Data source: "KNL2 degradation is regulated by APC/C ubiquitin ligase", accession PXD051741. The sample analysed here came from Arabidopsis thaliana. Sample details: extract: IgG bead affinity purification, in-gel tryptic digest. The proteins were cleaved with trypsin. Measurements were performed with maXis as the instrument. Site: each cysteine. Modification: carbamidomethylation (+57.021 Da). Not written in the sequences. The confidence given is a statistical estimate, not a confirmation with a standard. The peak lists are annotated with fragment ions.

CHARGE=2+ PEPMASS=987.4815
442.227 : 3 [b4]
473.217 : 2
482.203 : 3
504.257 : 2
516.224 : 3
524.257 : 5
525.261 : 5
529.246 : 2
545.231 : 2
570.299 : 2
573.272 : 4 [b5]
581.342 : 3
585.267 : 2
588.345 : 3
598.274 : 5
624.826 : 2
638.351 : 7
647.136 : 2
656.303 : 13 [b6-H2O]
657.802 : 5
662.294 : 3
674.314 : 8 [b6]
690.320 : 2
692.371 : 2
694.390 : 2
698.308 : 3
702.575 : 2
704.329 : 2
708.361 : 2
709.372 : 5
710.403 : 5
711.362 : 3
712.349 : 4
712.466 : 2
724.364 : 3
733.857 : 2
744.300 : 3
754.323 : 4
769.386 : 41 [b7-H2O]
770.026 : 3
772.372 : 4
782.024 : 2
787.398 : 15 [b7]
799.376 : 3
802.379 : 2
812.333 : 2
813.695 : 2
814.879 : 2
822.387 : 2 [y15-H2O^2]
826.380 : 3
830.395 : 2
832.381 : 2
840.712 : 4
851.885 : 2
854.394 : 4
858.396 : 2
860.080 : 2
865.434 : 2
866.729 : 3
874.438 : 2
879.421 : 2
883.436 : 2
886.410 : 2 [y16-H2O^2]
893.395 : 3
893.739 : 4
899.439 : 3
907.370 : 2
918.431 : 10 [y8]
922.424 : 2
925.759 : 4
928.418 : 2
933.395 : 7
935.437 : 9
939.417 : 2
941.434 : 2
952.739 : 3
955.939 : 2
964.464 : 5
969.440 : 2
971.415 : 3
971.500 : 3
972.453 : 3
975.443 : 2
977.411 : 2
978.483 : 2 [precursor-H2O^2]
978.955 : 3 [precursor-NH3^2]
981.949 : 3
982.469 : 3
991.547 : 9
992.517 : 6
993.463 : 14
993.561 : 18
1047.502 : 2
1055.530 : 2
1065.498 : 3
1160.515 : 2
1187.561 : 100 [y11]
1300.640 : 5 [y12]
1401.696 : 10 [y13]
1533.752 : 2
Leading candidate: ALQEMTIPTASEAQEQAR
Conf.: probable
Modified residues: none
Chemical formula: C81H136N24O31S
Theoretical neutral mass: 1972.9524 Da
Share of listed intensity explained: 43%
Bond coverage: 5 of 17
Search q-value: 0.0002
Precursor neutral mass: 1972.948 Da
Order not shown by the fragments: A1-E4, P8-A10, S11-R18